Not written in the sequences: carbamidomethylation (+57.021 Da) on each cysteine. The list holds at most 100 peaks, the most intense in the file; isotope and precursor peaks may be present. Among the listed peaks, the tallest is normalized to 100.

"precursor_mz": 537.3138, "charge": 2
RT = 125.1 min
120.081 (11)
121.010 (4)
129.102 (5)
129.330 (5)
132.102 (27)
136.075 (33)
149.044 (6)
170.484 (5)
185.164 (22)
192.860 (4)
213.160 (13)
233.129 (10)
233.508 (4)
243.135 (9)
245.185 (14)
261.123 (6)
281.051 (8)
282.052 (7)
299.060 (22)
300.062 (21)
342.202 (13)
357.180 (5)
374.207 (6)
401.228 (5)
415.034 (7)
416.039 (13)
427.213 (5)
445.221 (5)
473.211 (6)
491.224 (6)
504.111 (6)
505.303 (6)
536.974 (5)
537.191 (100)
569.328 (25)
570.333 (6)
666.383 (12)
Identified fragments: 132.10 y(1), 136.08 immonium Y, 185.16 a(2), 213.16 b(2), 233.13 internal-PY-CO, 243.14 internal-IE, 245.19 y(2), 261.12 internal-PY, 342.20 b(3), 374.21 internal-PYL, 505.30 y(4), 569.33 b(5), 570.33 b(5) 13C, 666.38 b(6)
Proposed sequence: VIEINPYLL [0.99]
Mods: none
Calculated mass: 1072.6168 Da
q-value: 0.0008
Termini: one end was not made by the enzyme
Order taken from the database: V1-I2, I4-N5

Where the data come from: The sample was obtained from Cricetulus griseus. Conditions of this sample: strain: CHO-K1 (monoclonal antibody producing); material: cells; medium: SFM-II; treatment: temperature shift to 31 °C. enzyme=trypsin. The instrument in this experiment was Orbitrap Eclipse; ions were fragmented by HCD.